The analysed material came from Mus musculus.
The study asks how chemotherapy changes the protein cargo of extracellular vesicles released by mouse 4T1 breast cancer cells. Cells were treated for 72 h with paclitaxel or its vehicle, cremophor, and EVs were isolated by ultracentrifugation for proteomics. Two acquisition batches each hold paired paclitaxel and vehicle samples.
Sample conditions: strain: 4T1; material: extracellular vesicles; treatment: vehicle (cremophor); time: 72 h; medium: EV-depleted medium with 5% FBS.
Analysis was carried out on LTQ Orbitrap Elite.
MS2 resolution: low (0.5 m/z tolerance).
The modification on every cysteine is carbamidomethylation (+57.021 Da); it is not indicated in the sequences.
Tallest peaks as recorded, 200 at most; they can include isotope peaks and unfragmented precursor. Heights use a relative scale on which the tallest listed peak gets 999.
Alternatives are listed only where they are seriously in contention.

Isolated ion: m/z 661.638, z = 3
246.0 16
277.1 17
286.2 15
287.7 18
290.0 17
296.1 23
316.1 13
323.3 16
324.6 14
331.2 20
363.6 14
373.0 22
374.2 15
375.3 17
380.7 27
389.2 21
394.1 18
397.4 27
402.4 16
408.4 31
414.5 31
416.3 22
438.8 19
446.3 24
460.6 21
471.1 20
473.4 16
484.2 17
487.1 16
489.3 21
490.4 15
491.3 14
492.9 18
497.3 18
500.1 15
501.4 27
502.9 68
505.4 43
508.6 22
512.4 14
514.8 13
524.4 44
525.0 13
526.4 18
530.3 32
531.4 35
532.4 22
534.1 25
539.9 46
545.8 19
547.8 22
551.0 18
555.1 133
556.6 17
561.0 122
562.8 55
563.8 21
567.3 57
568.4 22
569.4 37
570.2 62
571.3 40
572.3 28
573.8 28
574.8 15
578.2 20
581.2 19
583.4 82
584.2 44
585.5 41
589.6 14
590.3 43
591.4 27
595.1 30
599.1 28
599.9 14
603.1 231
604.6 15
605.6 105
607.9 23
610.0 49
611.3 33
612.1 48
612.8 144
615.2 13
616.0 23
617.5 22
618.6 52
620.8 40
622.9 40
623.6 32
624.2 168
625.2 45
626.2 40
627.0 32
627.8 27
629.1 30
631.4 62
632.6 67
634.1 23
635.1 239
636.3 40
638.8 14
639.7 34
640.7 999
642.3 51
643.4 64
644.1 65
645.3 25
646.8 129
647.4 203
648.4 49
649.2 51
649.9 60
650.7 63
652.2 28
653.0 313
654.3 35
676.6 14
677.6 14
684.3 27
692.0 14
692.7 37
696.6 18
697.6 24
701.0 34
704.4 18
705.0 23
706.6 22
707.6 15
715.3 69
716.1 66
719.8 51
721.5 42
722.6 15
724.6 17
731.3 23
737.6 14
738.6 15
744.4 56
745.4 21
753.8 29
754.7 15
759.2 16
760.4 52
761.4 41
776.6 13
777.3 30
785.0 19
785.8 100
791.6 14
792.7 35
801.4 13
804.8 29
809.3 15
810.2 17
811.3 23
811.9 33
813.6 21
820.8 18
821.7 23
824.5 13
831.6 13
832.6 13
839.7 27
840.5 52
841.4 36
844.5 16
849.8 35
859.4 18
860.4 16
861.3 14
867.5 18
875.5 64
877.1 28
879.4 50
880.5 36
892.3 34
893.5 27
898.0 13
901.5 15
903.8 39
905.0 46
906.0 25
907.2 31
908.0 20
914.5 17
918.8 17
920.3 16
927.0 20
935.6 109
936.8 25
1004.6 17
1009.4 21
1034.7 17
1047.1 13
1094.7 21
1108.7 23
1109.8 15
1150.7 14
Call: IGDQWDKQHDLGHM(+15.99)MR
Chance of being right: 55%
Close rivals: IGDQWDKQHDLGHMM(+15.99)R, probability 45%
Too few site-determining ions to place the modification firmly.
Protein's organism: Mus musculus | Measured neutral mass: 1981.892 Da
Marked peaks (top candidate):
y(4)+: 590.3
y(5)+: 647.4
y(6)+: 760.4
y(7)+: 875.5
y(10)++: 635.1
y(12)++: 785.8
y(15)++: 935.6
y(15)+++: 624.2
b(6)+: 715.3
b(9)++: 555.1
b(5)-NH3+: 583.4
y(5)+ 13C: 648.4